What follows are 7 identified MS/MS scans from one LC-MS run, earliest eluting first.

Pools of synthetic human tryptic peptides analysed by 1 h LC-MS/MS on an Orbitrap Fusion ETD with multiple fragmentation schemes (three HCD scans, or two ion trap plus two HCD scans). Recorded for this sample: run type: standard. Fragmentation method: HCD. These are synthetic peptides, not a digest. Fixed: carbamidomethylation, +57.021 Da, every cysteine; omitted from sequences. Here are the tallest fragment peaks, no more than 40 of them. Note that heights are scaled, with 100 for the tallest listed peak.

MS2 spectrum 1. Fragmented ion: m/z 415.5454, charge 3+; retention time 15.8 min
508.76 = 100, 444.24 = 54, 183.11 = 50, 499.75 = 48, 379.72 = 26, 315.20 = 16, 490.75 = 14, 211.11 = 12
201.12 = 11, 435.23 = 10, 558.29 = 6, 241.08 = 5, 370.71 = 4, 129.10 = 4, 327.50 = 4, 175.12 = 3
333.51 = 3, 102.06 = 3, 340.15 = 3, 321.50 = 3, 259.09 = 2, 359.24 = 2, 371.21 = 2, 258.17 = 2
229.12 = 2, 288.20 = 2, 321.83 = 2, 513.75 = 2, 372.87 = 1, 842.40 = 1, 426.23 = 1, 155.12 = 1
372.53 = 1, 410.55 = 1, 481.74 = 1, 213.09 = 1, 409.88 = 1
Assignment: EVEEENRALR
Confidence: 99%
Order not shown by the fragments: none
Identified fragments:
508.76 = 100 [y8 2+], 444.24 = 54 [y7 2+], 183.11 = 50 [?], 499.75 = 48 [y8-H2O 2+], 379.72 = 26 [y6 2+], 315.20 = 16 [y5 2+], 490.75 = 14 [?], 211.11 = 12 [b2-H2O]
201.12 = 11 [a2], 435.23 = 10 [y7-H2O 2+], 558.29 = 6 [y9 2+], 241.08 = 5 [EE-H2O internal], 370.71 = 4 [y6-H2O 2+], 129.10 = 4 [?], 327.50 = 4 [?], 175.12 = 3 [y1]
333.51 = 3 [?], 102.06 = 3 [a1], 340.15 = 3 [b3-H2O], 321.50 = 3 [?], 259.09 = 2 [EE internal], 359.24 = 2 [y3], 371.21 = 2 [y6-NH3 2+], 258.17 = 2 [y4 2+]
229.12 = 2 [b2], 288.20 = 2 [y2], 321.83 = 2 [?], 513.75 = 2 [?], 372.87 = 1 [y9 3+ 13C], 842.40 = 1 [?], 426.23 = 1 [?], 155.12 = 1 [?]
372.53 = 1 [y9 3+], 410.55 = 1 [?], 481.74 = 1 [?], 213.09 = 1 [?], 409.88 = 1 [?]

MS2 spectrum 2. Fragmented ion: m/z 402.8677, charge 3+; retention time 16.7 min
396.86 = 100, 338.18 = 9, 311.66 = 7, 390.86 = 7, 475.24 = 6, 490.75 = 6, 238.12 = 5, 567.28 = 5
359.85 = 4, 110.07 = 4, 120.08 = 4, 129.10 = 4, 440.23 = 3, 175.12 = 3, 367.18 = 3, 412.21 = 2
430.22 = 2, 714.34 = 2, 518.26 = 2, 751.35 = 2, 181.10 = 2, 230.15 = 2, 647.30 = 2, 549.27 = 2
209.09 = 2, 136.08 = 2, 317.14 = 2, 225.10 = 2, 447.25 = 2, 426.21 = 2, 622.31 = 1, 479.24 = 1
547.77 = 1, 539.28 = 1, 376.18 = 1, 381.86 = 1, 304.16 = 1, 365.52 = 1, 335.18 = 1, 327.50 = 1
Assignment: EPTKEFHYR
Confidence: 99%
Order not shown by the fragments: none
Identified fragments:
396.86 = 100 [precursor-H2O 3+], 338.18 = 9 [y2], 311.66 = 7 [y4 2+], 390.86 = 7 [?], 475.24 = 6 [y3], 490.75 = 6 [y7 2+], 238.12 = 5 [y3 2+], 567.28 = 5 [b5-H2O]
359.85 = 4 [y8 3+], 110.07 = 4 [Imm-H], 120.08 = 4 [Imm-F], 129.10 = 4 [?], 440.23 = 3 [y6 2+], 175.12 = 3 [y1], 367.18 = 3 [y5-H2O 2+], 412.21 = 2 [?]
430.22 = 2 [?], 714.34 = 2 [b6-H2O], 518.26 = 2 [?], 751.35 = 2 [y5], 181.10 = 2 [?], 230.15 = 2 [TK internal], 647.30 = 2 [?], 549.27 = 2 [?]
209.09 = 2 [b2-H2O], 136.08 = 2 [Imm-Y], 317.14 = 2 [?], 225.10 = 2 [?], 447.25 = 2 [?], 426.21 = 2 [b7-H2O 2+], 622.31 = 1 [y4], 479.24 = 1 [?]
547.77 = 1 [?], 539.28 = 1 [y8 2+], 376.18 = 1 [y5 2+], 381.86 = 1 [?], 304.16 = 1 [?], 365.52 = 1 [?], 335.18 = 1 [?], 327.50 = 1 [y7 3+]

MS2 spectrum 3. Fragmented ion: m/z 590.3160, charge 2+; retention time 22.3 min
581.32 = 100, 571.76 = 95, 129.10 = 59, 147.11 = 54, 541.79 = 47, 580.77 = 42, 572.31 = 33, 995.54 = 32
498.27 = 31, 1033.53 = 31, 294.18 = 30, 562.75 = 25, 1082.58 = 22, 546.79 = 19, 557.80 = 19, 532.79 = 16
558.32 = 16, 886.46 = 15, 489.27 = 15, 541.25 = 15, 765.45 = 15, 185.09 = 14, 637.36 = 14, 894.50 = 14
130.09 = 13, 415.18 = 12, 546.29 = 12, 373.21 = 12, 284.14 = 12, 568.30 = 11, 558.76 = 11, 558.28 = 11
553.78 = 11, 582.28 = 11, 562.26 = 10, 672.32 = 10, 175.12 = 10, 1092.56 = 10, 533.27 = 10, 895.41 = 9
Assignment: PSTEKETIFK
Confidence: 99%
Order not shown by the fragments: T7-I8
Identified fragments:
581.32 = 100 [precursor-H2O 2+], 571.76 = 95 [?], 129.10 = 59 [y1-H2O], 147.11 = 54 [y1], 541.79 = 47 [y9 2+], 580.77 = 42 [?], 572.31 = 33 [?], 995.54 = 32 [y8]
498.27 = 31 [y8 2+], 1033.53 = 31 [b9], 294.18 = 30 [y2], 562.75 = 25 [?], 1082.58 = 22 [y9], 546.79 = 19 [?], 557.80 = 19 [?], 532.79 = 16 [y9-H2O 2+]
558.32 = 16 [?], 886.46 = 15 [b8], 489.27 = 15 [y8-H2O 2+], 541.25 = 15 [?], 765.45 = 15 [y6], 185.09 = 14 [b2], 637.36 = 14 [y5], 894.50 = 14 [y7]
130.09 = 13 [y1-NH3], 415.18 = 12 [b4], 546.29 = 12 [?], 373.21 = 12 [?], 284.14 = 12 [?], 568.30 = 11 [?], 558.76 = 11 [?], 558.28 = 11 [?]
553.78 = 11 [?], 582.28 = 11 [?], 562.26 = 10 [?], 672.32 = 10 [b6], 175.12 = 10 [?], 1092.56 = 10 [?], 533.27 = 10 [y9-NH3 2+], 895.41 = 9 [?]

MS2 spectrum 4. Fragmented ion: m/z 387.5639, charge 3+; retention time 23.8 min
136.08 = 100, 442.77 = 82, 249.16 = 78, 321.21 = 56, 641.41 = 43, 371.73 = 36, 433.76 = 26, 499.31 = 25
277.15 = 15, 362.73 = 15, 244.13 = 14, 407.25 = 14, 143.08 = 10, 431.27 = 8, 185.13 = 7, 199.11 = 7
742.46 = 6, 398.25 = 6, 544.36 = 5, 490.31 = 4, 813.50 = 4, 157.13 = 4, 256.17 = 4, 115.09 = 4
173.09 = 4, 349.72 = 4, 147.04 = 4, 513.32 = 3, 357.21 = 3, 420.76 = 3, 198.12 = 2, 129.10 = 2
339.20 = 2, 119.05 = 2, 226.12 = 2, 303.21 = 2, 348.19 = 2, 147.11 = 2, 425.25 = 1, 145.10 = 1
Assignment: YLAATPLQRK
Confidence: 99%
Order not shown by the fragments: none
Identified fragments:
136.08 = 100 [Imm-Y], 442.77 = 82 [y8 2+], 249.16 = 78 [a2], 321.21 = 56 [y5 2+], 641.41 = 43 [y5], 371.73 = 36 [y6 2+], 433.76 = 26 [y8-H2O 2+], 499.31 = 25 [y9 2+]
277.15 = 15 [b2], 362.73 = 15 [y6-H2O 2+], 244.13 = 14 [AAT internal], 407.25 = 14 [y7 2+], 143.08 = 10 [AA internal], 431.27 = 8 [y3], 185.13 = 7 [LA internal], 199.11 = 7 [TP internal]
742.46 = 6 [y6], 398.25 = 6 [y7-H2O 2+], 544.36 = 5 [y4], 490.31 = 4 [y9-H2O 2+], 813.50 = 4 [y7], 157.13 = 4 [LA-CO internal], 256.17 = 4 [LAA internal], 115.09 = 4 [AA-CO internal]
173.09 = 4 [AT internal], 349.72 = 4 [?], 147.04 = 4 [?], 513.32 = 3 [?], 357.21 = 3 [LAAT internal], 420.76 = 3 [?], 198.12 = 2 [?], 129.10 = 2 [y1-H2O]
339.20 = 2 [PLQ internal], 119.05 = 2 [?], 226.12 = 2 [AAT-H2O internal], 303.21 = 2 [y2], 348.19 = 2 [b3], 147.11 = 2 [y1], 425.25 = 1 [?], 145.10 = 1 [AT-CO internal]

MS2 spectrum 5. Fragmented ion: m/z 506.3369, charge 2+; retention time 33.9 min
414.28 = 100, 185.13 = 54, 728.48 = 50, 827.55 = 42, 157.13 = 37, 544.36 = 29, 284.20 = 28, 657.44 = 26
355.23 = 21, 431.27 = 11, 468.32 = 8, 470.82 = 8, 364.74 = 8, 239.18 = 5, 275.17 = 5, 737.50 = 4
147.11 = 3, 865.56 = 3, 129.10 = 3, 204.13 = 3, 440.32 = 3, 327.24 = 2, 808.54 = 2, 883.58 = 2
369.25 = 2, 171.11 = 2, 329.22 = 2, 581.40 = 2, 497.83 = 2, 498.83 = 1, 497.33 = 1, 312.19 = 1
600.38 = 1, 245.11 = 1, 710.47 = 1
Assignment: AIVALLRAGK
Confidence: 99%
Order not shown by the fragments: none
Identified fragments:
414.28 = 100 [y8 2+], 185.13 = 54 [b2], 728.48 = 50 [y7], 827.55 = 42 [y8], 157.13 = 37 [a2], 544.36 = 29 [y5], 284.20 = 28 [b3], 657.44 = 26 [y6]
355.23 = 21 [b4], 431.27 = 11 [y4], 468.32 = 8 [b5], 470.82 = 8 [y9 2+], 364.74 = 8 [y7 2+], 239.18 = 5 [?], 275.17 = 5 [y3], 737.50 = 4 [b7]
147.11 = 3 [y1], 865.56 = 3 [b9], 129.10 = 3 [y1-H2O], 204.13 = 3 [y2], 440.32 = 3 [a5], 327.24 = 2 [a4], 808.54 = 2 [b8], 883.58 = 2 [?]
369.25 = 2 [?], 171.11 = 2 [VA internal], 329.22 = 2 [y6 2+], 581.40 = 2 [b6], 497.83 = 2 [precursor-H2O 2+ 13C], 498.83 = 1 [?], 497.33 = 1 [precursor-H2O 2+], 312.19 = 1 [?]
600.38 = 1 [?], 245.11 = 1 [?], 710.47 = 1 [?]

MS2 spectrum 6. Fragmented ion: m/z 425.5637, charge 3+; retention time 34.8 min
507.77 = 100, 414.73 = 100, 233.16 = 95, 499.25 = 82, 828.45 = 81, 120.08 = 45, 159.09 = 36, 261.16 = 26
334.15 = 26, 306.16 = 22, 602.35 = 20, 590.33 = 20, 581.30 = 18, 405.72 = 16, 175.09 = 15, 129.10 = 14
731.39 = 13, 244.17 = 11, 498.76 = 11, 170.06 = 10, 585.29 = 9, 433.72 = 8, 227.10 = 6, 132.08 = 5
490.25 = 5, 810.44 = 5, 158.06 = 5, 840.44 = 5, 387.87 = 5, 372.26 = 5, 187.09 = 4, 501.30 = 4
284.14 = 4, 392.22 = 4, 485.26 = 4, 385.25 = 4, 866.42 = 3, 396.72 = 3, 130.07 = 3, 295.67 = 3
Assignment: LFWPETEKPK
Confidence: 99%
Order not shown by the fragments: P9-K10
Identified fragments:
507.77 = 100 [y8 2+], 414.73 = 100 [y7 2+], 233.16 = 95 [a2], 499.25 = 82 [y8-NH3 2+], 828.45 = 81 [y7], 120.08 = 45 [Imm-F], 159.09 = 36 [Imm-W], 261.16 = 26 [b2]
334.15 = 26 [FW internal], 306.16 = 22 [FW-CO internal], 602.35 = 20 [y5], 590.33 = 20 [?], 581.30 = 18 [y9 2+], 405.72 = 16 [y7-H2O 2+], 175.09 = 15 [?], 129.10 = 14 [y1-H2O]
731.39 = 13 [y6], 244.17 = 11 [y2], 498.76 = 11 [y8-H2O 2+], 170.06 = 10 [?], 585.29 = 9 [PETEK internal], 433.72 = 8 [?], 227.10 = 6 [PE internal], 132.08 = 5 [?]
490.25 = 5 [?], 810.44 = 5 [y7-H2O], 158.06 = 5 [?], 840.44 = 5 [?], 387.87 = 5 [y9 3+], 372.26 = 5 [y3], 187.09 = 4 [?], 501.30 = 4 [y4]
284.14 = 4 [WP internal], 392.22 = 4 [?], 485.26 = 4 [?], 385.25 = 4 [?], 866.42 = 3 [?], 396.72 = 3 [?], 130.07 = 3 [?], 295.67 = 3 [?]

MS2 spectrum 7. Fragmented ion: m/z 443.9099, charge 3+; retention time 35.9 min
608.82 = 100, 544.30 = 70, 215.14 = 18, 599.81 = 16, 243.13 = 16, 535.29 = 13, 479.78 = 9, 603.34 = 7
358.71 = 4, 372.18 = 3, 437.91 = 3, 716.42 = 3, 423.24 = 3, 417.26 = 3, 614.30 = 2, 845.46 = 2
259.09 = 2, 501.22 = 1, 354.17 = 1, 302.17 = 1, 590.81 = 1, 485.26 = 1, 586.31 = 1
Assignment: IEELEIWNRK
Confidence: 99%
Order not shown by the fragments: N8-K10
Identified fragments:
608.82 = 100 [y9 2+], 544.30 = 70 [y8 2+], 215.14 = 18 [a2], 599.81 = 16 [y9-H2O 2+], 243.13 = 16 [b2], 535.29 = 13 [y8-H2O 2+], 479.78 = 9 [y7 2+], 603.34 = 7 [y4]
358.71 = 4 [y5 2+], 372.18 = 3 [b3], 437.91 = 3 [precursor-H2O 3+], 716.42 = 3 [y5], 423.24 = 3 [y6 2+], 417.26 = 3 [y3], 614.30 = 2 [b5], 845.46 = 2 [y6]
259.09 = 2 [EE internal], 501.22 = 1 [EELE internal], 354.17 = 1 [b3-H2O], 302.17 = 1 [y4 2+], 590.81 = 1 [?], 485.26 = 1 [b4], 586.31 = 1 [y4-NH3]